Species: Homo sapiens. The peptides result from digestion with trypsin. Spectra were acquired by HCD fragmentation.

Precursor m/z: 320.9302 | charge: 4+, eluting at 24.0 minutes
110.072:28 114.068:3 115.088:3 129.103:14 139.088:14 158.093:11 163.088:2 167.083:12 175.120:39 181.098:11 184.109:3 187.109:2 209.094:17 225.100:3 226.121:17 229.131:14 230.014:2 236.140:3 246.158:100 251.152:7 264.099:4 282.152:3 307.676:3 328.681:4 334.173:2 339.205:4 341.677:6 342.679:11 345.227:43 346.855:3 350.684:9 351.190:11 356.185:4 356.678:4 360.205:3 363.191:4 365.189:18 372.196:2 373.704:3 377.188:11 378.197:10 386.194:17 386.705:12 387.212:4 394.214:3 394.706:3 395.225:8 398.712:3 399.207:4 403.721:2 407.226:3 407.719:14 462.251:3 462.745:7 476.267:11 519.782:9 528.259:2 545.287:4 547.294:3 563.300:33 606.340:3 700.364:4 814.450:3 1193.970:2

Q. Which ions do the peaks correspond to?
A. 246.158 y2, 345.227 y3, 175.120 y1, 563.300 y5, 110.072 H immonium, 226.121 b2-17, 229.131 y2-17, 476.267 y4, 158.093 y1-17, 351.190 b6-17^2, 519.782 y9^2, 350.684 y6^2, 251.152 LH internal, 462.745 y8-17^2, 341.677 y6-18^2, 339.205 PQL internal, 545.287 y5-18, 700.364 y6, 282.152 y5^2, 398.712 y7-17^2, 407.226 y7^2, 225.100 HS internal, 462.251 y8-18^2, 346.855 y9^3, 394.706 b7-17^2, 394.214 b7-18^2

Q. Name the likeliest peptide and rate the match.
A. NKPQLHSMVAR (confident)

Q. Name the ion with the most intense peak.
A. Assignment for m/z 246.158: y2, i.e. the last 2 residues (AR), charge 1+.